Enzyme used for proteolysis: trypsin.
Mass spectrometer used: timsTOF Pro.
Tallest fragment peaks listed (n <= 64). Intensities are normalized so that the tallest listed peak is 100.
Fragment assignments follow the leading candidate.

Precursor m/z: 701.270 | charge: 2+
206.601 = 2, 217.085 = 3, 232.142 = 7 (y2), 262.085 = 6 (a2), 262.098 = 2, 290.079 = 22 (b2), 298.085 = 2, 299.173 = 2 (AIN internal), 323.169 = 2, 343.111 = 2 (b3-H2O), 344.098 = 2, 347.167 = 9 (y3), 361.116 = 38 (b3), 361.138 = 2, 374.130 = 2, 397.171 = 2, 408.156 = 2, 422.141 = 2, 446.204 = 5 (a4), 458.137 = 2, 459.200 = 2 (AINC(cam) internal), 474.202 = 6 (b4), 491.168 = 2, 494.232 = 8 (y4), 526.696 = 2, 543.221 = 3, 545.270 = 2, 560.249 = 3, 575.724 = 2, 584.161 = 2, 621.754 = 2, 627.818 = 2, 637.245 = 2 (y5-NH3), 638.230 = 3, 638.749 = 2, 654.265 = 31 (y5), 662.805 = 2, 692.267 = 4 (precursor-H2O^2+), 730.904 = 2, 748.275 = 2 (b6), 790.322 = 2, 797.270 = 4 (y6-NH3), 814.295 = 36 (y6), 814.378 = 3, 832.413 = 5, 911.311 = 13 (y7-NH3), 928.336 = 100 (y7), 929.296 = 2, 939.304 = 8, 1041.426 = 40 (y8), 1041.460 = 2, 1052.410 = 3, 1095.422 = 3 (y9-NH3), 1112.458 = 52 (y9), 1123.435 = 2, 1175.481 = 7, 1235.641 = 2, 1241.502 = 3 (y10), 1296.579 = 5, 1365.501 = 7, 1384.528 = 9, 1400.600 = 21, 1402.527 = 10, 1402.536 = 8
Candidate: C(cam)EAINC(cam)C(cam)FDGR
Reliability: 99%
Other contenders: n/a
Modifications: carbamidomethylation on C1, carbamidomethylation on C6 and carbamidomethylation on C7
Elemental formula: C54H84N18O20S3
Monoisotopic mass: 1400.5271 Da
Bond coverage: 9 of 10
Order taken from the database: G10-R11